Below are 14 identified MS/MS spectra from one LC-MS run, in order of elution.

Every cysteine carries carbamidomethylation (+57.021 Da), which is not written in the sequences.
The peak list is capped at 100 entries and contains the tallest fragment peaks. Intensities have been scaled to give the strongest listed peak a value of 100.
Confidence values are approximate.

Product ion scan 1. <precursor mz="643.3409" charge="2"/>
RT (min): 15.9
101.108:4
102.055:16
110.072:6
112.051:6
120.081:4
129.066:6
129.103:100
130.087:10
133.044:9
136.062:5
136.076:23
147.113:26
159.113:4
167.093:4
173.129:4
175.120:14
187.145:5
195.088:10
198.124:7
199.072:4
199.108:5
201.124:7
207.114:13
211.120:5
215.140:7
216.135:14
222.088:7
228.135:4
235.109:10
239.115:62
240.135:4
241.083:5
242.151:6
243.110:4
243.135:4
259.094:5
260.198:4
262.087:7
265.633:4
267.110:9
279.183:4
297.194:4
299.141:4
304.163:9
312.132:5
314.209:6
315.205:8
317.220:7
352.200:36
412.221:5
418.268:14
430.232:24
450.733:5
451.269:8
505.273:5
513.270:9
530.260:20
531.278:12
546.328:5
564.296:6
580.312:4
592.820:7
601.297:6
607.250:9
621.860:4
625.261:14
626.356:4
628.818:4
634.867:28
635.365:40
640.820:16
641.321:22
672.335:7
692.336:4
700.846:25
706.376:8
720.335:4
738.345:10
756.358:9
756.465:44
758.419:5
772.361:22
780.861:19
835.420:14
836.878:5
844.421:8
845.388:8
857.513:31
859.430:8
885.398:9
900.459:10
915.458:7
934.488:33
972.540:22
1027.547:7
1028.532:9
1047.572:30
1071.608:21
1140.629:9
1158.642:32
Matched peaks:
175.120 → y1
706.376 → y6
835.420 → y7
934.488 → y8
1047.572 → y9
592.820 → y10++
239.115 → b2
352.200 → b3
451.269 → b4
580.312 → b5
211.120 → a2
102.055 → imm. E
110.072 → imm. H
Putative IDs:
1. THIVELTESTR (99%)
Mods: none | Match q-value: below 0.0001
Looks chimeric with: KSVDTPLQTGIK (2+, m/z 643.87): y1 147.113, b2 216.135, y2 260.198, b3 315.205, y3 317.220, y4 418.268, b4 430.232, b5 531.278, y5 546.328, y7 756.465, y8 857.513, y9 972.540, b10 1027.547, y10 1071.608, b11 1140.629, y11 1158.642

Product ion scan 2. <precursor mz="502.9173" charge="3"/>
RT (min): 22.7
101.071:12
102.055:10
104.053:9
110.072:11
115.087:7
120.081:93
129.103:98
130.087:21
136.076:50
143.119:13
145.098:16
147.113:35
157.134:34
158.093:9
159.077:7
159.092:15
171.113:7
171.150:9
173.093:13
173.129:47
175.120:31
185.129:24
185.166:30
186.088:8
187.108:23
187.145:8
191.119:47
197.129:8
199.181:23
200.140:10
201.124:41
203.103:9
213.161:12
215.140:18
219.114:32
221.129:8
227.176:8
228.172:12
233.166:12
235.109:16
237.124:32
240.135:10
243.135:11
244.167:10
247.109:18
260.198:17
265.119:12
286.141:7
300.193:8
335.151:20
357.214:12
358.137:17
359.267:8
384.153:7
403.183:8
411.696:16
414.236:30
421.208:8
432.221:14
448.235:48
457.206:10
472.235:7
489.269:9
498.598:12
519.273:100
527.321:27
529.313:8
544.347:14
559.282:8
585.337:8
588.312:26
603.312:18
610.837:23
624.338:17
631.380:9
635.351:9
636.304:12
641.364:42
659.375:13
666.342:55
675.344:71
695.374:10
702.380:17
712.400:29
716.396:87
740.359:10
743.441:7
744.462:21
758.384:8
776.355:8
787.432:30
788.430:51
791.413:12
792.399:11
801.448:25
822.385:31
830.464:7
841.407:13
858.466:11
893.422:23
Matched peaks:
175.120 → y1
335.151 → y2
448.235 → y3
519.273 → y4
666.342 → y5
228.172 → b2
357.214 → b3
740.359 → b7
841.407 → b8
421.208 → b8++
158.093 → y1-NH3
384.153 → int PGDN
102.055 → imm. E
120.081 → imm. F
Putative IDs:
1. VKEPGDNTFALCR (99%)
Mods: only the fixed ones | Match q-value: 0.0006

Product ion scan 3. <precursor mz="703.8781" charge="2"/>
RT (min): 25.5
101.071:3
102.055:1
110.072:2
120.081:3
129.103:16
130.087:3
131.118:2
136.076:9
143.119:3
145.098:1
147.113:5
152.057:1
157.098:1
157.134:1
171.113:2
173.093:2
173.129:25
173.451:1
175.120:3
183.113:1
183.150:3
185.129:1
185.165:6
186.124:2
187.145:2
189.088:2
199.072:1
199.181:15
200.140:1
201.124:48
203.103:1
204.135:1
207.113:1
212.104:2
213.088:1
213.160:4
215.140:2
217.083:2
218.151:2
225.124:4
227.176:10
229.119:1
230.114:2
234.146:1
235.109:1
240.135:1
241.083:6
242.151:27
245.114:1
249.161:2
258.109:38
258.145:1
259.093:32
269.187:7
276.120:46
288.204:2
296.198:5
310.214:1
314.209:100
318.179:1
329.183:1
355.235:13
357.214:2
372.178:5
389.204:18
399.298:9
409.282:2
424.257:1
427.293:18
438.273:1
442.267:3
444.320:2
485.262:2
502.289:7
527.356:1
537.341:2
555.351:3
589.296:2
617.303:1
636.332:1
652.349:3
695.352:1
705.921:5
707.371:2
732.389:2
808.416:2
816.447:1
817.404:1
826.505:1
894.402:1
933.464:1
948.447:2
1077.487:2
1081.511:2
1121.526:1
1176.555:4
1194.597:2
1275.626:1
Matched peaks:
175.120 → y1
636.332 → y6
707.371 → y7
808.416 → y8
1081.511 → y11
1194.597 → y12
213.160 → b2
589.296 → y12-NH3++
185.165 → a2
102.055 → imm. E
Putative IDs:
1. LVLGSETASTVSSR (90%)
Mods: none | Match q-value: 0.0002
Looks chimeric with: KVVEMLDEEGVR (2+, m/z 702.36): y7 817.404, y8 948.447, y9 1077.487, y10 1176.555, y11 1275.626

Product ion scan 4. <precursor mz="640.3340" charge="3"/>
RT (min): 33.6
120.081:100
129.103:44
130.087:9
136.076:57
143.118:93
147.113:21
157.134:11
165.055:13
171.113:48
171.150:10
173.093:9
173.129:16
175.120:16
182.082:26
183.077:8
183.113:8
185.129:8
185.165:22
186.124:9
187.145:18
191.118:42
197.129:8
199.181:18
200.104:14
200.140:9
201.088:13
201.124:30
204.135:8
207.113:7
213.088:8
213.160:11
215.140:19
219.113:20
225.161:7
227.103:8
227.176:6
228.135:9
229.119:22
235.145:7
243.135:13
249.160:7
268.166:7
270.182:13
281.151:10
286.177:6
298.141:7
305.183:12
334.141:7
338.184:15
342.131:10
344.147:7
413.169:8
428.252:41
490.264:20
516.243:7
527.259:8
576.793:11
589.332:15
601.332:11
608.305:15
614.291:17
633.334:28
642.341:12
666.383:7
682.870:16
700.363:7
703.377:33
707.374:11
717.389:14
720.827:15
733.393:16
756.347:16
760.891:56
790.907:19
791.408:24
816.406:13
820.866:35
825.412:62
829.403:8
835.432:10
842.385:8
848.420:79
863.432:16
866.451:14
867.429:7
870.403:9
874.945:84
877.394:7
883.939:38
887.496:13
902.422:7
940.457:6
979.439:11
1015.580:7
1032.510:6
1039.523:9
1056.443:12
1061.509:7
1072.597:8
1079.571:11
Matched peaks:
147.113 → y1
204.135 → y2
305.183 → y3
490.264 → y5
589.332 → y6
717.389 → y7
887.496 → y9
601.332 → y12++
703.377 → y14++
760.891 → y15++
825.412 → y16++
874.945 → y17++
171.113 → b2
270.182 → b3
1032.510 → b10
129.103 → y1-H2O
130.087 → y1-NH3
186.124 → y2-H2O
700.363 → y7-NH3
816.406 → y16-H2O++
143.118 → a2
334.141 → int FAD
344.147 → int VED
120.081 → imm. F
Putative IDs:
1. AVVEDGFADKAVQVGQTGK (99%)
Mods: none | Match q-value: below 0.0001

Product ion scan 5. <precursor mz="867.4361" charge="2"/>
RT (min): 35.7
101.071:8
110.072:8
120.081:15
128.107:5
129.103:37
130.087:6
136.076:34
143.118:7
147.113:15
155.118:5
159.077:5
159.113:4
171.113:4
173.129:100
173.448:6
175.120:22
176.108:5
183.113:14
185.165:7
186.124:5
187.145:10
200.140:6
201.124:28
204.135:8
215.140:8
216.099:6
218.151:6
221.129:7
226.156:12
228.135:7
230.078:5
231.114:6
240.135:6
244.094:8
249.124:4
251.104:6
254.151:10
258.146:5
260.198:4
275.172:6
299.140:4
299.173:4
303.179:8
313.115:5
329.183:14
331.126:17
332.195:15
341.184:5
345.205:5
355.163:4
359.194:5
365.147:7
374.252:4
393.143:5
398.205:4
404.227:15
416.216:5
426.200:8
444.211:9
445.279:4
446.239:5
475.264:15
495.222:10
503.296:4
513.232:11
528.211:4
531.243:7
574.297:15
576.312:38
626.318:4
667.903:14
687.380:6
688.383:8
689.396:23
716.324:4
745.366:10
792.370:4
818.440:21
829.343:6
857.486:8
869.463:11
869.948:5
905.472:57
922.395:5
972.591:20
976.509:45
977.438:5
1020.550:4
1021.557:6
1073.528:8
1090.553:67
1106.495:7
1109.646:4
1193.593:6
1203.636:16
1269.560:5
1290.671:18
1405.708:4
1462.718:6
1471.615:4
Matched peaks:
175.120 → y1
303.179 → y2
404.227 → y3
475.264 → y4
576.312 → y5
689.396 → y6
818.440 → y7
905.472 → y8
976.509 → y9
1090.553 → y10
1203.636 → y11
1290.671 → y12
1405.708 → y13
1462.718 → y14
201.124 → b2
329.183 → b4
444.211 → b5
531.243 → b6
1073.528 → y10-NH3
183.113 → b2-H2O
254.151 → b3-H2O
426.200 → b5-H2O
513.232 → b6-H2O
626.318 → b7-H2O
173.129 → a2
416.216 → a5
159.077 → int SA
187.145 → int IT-CO
200.140 → int LN-CO
215.140 → int IT
216.099 → int SAG
228.135 → int LN
244.094 → int AGD
299.173 → int LNA
331.126 → int SAGD
101.071 → imm. Q
Putative IDs:
1. LSAGDSLNASEITATQR (99%)
Mods: none | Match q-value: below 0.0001
Looks chimeric with: AVDDPKHPFVAIIGGAK (2+, m/z 867.98): y1 147.113, b2 171.113, y2 218.151, y3 275.172, y4 332.195, y5 445.279, y10 972.591, y11 1109.646

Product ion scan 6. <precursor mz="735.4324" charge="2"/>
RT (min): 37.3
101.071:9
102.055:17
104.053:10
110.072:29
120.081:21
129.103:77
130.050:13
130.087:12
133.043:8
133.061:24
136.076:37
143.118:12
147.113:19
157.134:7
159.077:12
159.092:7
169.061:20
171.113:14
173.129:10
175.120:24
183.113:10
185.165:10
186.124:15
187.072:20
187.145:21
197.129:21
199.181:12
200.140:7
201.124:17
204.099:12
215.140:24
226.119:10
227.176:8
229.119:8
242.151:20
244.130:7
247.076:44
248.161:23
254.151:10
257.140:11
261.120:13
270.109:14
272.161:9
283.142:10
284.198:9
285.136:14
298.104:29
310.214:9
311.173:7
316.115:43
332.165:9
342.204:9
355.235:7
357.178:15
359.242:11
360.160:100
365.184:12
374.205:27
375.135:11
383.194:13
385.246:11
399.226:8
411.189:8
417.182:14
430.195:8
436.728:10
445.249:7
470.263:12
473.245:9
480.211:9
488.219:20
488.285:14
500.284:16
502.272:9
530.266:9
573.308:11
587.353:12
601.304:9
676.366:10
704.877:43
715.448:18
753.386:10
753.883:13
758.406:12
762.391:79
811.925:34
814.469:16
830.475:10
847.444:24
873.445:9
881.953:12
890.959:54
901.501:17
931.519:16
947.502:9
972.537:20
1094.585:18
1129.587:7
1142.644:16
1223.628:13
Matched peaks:
147.113 → y1
814.469 → y7
901.501 → y8
972.537 → y9
1142.644 → y11
215.140 → b2
385.246 → b4
129.103 → y1-H2O
130.087 → y1-NH3
200.140 → y2-H2O
201.124 → y2-NH3
399.226 → y7-NH3++
197.129 → b2-H2O
310.214 → b3-H2O
187.145 → a2
102.055 → imm. E
Putative IDs:
1. ITIGLASPEEIKAK (90%)
Mods: none | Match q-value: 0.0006

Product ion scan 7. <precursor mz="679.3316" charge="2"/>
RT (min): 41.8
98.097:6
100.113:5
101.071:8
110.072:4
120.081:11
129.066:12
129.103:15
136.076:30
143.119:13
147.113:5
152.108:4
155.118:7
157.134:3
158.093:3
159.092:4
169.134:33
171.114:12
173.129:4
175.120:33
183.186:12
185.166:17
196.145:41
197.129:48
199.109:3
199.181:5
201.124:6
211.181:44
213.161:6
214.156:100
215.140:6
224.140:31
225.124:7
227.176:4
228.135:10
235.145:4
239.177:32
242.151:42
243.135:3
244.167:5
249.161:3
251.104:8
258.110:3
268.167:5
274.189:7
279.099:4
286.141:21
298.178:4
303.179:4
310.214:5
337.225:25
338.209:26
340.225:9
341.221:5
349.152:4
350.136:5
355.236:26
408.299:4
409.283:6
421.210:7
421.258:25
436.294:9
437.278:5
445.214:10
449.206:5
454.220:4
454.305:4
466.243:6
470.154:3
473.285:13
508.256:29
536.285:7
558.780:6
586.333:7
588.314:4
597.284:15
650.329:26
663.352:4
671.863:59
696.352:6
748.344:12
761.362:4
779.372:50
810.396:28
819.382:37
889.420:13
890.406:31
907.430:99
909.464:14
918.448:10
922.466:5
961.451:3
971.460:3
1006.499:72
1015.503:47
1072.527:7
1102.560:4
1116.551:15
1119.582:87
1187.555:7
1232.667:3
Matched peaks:
175.120 → y1
303.179 → y3
466.243 → y4
597.284 → y5
696.352 → y6
810.396 → y7
909.464 → y8
1072.527 → y9
1187.555 → y10
171.114 → b2
286.141 → b3
449.206 → b4
158.093 → y1-NH3
143.119 → a2
421.210 → a4
136.076 → imm. Y
Putative IDs:
1. VADYVNVMYAGR (90%)
Mods: none | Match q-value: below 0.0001

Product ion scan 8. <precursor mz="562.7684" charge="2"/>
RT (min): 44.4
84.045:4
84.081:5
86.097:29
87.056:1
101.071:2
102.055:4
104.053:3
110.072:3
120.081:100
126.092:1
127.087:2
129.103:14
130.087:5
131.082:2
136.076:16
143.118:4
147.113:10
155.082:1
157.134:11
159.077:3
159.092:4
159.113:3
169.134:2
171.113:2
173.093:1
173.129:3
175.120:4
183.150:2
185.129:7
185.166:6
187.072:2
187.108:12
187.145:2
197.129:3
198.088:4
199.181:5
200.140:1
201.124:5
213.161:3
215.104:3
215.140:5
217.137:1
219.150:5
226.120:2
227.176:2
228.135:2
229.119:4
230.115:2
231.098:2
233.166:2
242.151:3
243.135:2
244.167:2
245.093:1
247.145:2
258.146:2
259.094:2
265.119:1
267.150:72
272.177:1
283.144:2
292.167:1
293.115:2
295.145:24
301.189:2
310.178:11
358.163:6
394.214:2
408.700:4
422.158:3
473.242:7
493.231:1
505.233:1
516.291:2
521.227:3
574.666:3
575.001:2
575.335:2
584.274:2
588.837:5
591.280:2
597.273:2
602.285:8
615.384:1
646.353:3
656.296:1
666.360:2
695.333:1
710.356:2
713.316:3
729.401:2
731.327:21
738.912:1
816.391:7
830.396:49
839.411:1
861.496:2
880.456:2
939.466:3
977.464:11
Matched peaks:
147.113 → y1
310.178 → y2
473.242 → y3
602.285 → y4
731.327 → y5
830.396 → y6
977.464 → y7
295.145 → b2
394.214 → b3
129.103 → y1-H2O
130.087 → y1-NH3
292.167 → y2-H2O
584.274 → y4-H2O
713.316 → y5-H2O
267.150 → a2
201.124 → int VE-CO
219.150 → int FV-CO
229.119 → int VE
231.098 → int EE-CO
247.145 → int FV
259.094 → int EE
265.119 → int EY-CO
293.115 → int EY
358.163 → int VEE
422.158 → int EEY
505.233 → int FVEE
521.227 → int VEEY
84.045 → imm. E-H2O
84.081 → imm. K-NH3
102.055 → imm. E
120.081 → imm. F
136.076 → imm. Y
Putative IDs:
1. FFVEEYYK (99%)
Mods: none | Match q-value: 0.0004

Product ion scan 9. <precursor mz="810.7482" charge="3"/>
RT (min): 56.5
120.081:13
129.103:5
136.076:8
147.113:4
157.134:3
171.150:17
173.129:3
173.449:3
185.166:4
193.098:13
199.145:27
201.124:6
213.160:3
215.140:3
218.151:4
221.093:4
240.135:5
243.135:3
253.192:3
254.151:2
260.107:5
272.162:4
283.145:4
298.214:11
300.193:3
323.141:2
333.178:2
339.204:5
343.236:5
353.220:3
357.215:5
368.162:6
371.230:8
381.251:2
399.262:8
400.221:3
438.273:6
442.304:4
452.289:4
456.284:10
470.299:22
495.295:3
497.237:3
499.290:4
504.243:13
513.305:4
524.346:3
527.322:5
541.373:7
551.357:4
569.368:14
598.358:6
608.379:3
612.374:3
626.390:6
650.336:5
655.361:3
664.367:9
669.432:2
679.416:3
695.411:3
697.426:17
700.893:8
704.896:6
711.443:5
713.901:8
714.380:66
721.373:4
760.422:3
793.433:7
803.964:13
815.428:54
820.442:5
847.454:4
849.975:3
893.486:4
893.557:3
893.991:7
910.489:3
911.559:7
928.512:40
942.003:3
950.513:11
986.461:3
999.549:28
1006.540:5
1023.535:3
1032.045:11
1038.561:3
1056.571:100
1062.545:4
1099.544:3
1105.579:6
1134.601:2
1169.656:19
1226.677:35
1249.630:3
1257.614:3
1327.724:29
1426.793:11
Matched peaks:
147.113 → y1
760.422 → y8
847.454 → y9
1062.545 → y11
700.893 → y14++
793.433 → y16++
849.975 → y17++
893.486 → y18++
950.513 → y19++
1032.045 → y20++
1105.579 → y21++
221.093 → b2
368.162 → b3
129.103 → y1-H2O
300.193 → y3-NH3
942.003 → y19-NH3++
1023.535 → y20-NH3++
193.098 → a2
120.081 → imm. F
136.076 → imm. Y
893.991 → y18++ isotope
Putative IDs:
1. GYFYNSLGQPLKNTSGDIASGIK (90%)
Mods: none | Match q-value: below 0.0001

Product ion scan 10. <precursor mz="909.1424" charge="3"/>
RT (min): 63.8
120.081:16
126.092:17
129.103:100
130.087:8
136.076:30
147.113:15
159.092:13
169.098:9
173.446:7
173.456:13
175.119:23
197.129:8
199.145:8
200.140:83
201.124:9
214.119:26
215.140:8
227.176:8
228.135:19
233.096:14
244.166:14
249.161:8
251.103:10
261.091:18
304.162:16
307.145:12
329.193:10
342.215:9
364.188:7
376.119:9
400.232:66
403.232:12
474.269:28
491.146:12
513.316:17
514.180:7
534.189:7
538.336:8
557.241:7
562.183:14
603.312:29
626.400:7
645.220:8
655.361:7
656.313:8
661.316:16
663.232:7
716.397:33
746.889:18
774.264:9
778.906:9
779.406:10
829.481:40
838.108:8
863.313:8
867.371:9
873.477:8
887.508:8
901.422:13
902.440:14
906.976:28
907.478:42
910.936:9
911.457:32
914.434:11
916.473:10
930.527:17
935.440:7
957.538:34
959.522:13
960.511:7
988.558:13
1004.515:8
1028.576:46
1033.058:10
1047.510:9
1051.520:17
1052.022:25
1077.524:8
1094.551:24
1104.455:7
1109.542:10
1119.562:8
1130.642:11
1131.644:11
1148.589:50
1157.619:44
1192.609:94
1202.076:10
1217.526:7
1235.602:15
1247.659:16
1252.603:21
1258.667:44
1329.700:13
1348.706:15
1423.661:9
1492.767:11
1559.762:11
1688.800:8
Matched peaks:
147.113 → y1
307.145 → y2
661.316 → y5
1094.551 → y19++
1192.609 → y21++
838.108 → y22+++
214.119 → b3
342.215 → b4
538.336 → b6
1033.058 → b20++
129.103 → y1-H2O
130.087 → y1-NH3
1247.659 → y22-H2O++
120.081 → imm. F
159.092 → imm. W
Putative IDs:
1. AAAKPVPVLEGFREITADQAPAWCK (90%)
Mods: only the fixed ones | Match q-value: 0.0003

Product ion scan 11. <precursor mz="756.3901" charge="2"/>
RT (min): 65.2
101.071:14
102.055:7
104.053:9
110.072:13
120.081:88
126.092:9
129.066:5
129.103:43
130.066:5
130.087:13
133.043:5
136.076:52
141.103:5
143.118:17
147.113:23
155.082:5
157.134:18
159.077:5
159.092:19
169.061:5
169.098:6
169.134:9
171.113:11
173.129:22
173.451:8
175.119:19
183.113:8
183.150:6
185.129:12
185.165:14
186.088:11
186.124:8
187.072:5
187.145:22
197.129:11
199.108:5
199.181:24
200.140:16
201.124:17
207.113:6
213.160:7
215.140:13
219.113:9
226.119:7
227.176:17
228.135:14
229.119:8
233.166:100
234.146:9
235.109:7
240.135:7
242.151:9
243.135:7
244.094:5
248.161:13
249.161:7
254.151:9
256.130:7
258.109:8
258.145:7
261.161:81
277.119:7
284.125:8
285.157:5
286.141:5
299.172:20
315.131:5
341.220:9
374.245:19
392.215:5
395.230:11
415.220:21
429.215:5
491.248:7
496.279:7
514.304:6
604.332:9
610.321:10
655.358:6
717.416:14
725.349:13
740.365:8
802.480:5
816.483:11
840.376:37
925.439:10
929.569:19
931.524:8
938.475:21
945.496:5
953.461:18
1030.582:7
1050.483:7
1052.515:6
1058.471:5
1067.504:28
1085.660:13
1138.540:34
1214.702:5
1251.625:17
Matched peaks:
147.113 → y1
248.161 → y2
395.230 → y3
496.279 → y4
610.321 → y5
725.349 → y6
840.376 → y7
953.461 → y8
1067.504 → y9
1138.540 → y10
1251.625 → y11
261.161 → b2
374.245 → b3
129.103 → y1-H2O
130.087 → y1-NH3
1050.483 → y9-NH3
233.166 → a2
299.172 → int LAN
120.081 → imm. F
Putative IDs:
1. FLLANLDDNTFTK (99%)
Mods: none | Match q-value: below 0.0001

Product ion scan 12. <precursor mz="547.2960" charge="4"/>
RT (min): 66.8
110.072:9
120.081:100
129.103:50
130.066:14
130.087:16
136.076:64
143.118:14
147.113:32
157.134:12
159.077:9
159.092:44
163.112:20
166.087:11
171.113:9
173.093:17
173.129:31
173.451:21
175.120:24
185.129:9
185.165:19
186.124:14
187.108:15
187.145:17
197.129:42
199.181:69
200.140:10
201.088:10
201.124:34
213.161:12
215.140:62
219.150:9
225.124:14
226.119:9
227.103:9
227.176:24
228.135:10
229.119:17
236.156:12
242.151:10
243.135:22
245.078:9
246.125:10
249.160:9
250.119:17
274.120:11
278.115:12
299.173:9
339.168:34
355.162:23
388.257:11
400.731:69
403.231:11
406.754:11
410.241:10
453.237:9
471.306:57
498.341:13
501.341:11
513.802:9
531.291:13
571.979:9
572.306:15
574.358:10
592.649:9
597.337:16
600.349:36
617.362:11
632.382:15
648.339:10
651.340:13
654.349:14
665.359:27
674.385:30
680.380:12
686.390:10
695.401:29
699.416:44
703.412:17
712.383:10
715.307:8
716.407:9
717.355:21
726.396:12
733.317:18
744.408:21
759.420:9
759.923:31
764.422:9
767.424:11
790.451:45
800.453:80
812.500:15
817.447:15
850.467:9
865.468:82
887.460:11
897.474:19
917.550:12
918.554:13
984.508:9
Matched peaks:
147.113 → y1
471.306 → y4
236.156 → y4++
600.349 → y5
699.416 → y6
812.500 → y7
406.754 → y7++
513.802 → y9++
680.380 → y11++
243.135 → b2
129.103 → y1-H2O
130.087 → y1-NH3
225.124 → b2-H2O
339.168 → b3-H2O
215.140 → a2
120.081 → imm. F
159.092 → imm. W
Putative IDs:
1. ELNVENKFWDVLVEPARK (99%)
Mods: none | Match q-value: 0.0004

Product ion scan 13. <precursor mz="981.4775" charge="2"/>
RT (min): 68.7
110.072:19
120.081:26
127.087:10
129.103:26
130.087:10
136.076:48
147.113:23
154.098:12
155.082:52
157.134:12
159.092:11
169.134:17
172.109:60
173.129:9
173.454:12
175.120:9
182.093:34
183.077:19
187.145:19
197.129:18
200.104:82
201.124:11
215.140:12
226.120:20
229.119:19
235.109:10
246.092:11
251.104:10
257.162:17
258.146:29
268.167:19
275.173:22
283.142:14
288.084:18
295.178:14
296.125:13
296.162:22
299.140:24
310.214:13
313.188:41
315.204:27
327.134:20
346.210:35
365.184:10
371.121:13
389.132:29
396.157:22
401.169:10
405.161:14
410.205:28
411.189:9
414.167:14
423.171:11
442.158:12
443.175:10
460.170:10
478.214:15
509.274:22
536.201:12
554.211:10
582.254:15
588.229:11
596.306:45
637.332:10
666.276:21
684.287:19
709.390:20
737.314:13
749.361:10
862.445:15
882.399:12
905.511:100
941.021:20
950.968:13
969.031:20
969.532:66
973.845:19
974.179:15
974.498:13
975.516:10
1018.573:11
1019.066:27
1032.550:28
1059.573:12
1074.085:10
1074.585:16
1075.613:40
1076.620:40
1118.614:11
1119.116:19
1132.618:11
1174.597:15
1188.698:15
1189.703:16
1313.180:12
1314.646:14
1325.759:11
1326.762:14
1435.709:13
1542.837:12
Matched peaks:
147.113 → y1
315.204 → y3
1059.573 → y11
1174.597 → y12
1435.709 → y14
327.134 → b2
414.167 → b3
129.103 → y1-H2O
130.087 → y1-NH3
201.124 → y2-NH3
396.157 → b3-H2O
299.140 → a2
120.081 → imm. F
136.076 → imm. Y
Putative IDs:
1. YYSINFDGSGLTDLTPAK (90%)
Mods: none | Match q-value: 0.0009

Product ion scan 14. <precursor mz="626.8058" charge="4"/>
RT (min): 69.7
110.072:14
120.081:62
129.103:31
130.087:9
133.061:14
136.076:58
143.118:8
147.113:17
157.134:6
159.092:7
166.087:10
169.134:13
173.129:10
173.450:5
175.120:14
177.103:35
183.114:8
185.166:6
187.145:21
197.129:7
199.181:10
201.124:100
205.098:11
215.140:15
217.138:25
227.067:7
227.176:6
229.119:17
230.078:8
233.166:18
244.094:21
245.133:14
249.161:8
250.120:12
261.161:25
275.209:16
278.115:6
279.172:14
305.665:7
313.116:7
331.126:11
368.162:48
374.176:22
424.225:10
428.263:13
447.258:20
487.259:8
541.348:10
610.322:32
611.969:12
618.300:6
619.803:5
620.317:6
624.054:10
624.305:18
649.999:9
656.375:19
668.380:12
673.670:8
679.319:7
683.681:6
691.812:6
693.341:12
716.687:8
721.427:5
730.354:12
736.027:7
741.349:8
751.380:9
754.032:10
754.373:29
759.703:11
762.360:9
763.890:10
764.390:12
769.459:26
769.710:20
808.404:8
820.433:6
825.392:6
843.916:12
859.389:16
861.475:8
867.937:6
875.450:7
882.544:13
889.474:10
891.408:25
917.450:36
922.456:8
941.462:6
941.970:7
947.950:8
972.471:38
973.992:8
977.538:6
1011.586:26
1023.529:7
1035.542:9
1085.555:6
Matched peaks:
147.113 → y1
275.209 → y2
447.258 → y4
610.322 → y5
305.665 → y5++
1023.529 → y8
867.937 → y14++
941.462 → y15++
673.670 → y16+++
716.687 → y17+++
754.373 → y18+++
244.094 → b2
691.812 → b11++
741.349 → b12++
891.408 → b14++
947.950 → b15++
129.103 → y1-H2O
130.087 → y1-NH3
227.067 → b2-NH3
110.072 → imm. H
120.081 → imm. F
136.076 → imm. Y
159.092 → imm. W
941.970 → y15++ isotope
Putative IDs:
1. DQIEHFFDNVHVWNIYGDKK (99%)
Mods: none | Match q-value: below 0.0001

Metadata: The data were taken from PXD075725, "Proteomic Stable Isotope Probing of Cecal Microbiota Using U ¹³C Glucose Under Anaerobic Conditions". Sample conditions: organism: mouse cecal microbiota; treatment: 100% U-13C glucose labelling; medium: deoxygenated M9 medium with 0.3 g/L sodium thioglycolate; setting: anaerobic incubation. For digestion, trypsin was used. How were the spectra acquired? On Orbitrap Fusion Lumos, using HCD.